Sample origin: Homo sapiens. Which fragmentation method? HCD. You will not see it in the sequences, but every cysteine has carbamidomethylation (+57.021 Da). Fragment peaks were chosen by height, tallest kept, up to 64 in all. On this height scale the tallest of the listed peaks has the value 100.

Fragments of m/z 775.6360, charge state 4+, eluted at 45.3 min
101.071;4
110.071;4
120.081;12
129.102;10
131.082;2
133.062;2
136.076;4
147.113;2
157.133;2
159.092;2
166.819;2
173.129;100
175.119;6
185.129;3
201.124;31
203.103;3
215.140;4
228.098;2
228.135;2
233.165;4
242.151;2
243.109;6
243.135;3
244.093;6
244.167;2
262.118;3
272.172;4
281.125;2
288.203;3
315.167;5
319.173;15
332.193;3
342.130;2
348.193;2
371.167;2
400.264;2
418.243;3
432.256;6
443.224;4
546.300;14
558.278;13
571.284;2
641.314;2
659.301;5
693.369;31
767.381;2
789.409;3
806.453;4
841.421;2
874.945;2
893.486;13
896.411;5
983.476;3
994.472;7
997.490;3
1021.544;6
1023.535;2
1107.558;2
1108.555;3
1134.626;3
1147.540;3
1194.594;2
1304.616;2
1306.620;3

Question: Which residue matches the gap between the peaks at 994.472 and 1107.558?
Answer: They sit 113.086 apart, and that matches leucine or isoleucine (L/I) (residue mass 113.084).

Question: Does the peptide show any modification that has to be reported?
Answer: No modification to report.

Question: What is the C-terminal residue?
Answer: Arginine [R].

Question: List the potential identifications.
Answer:
1. SLNQQGAHSALSSASTSSHNLQSIFNIGSR (confident, 99%)

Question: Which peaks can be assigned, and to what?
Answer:
m/z 175.119: y1
m/z 319.173: y3
m/z 432.256: y4
m/z 546.300: y5
m/z 693.369: y6
m/z 806.453: y7
m/z 893.486: y8
m/z 1021.544: y9
m/z 1134.626: y10
m/z 201.124: b2
m/z 315.167: b3
m/z 443.224: b4
m/z 571.284: b5
m/z 994.472: b10
m/z 1107.558: b11
m/z 1194.594: b12
m/z 641.314: b13^2
m/z 1147.540: b23^2
m/z 173.129: a2
m/z 157.133: internal AL-CO
m/z 185.129: internal AL
m/z 228.135: internal LN
m/z 242.151: internal LQ
m/z 243.109: internal NQ
m/z 262.118: internal FN
m/z 348.193: internal SIF
m/z 371.167: internal NQQ
m/z 101.071: imm Q
m/z 110.071: imm H
m/z 120.081: imm F
m/z 1108.555: b11 M+1

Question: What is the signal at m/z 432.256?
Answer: The annotation at m/z 432.256 is y4, which stands for the last 4 residues (IGSR), charge 1+.

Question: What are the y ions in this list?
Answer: y1, y3, y4, y5, y6, y7, y8, y9 and y10.

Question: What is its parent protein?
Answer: Matrin-3 (MATR3, P43243), residues 63 to 92.

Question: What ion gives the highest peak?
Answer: Identity of m/z 173.129: a2 - the first 2 residues (SL), charge 1+, minus CO.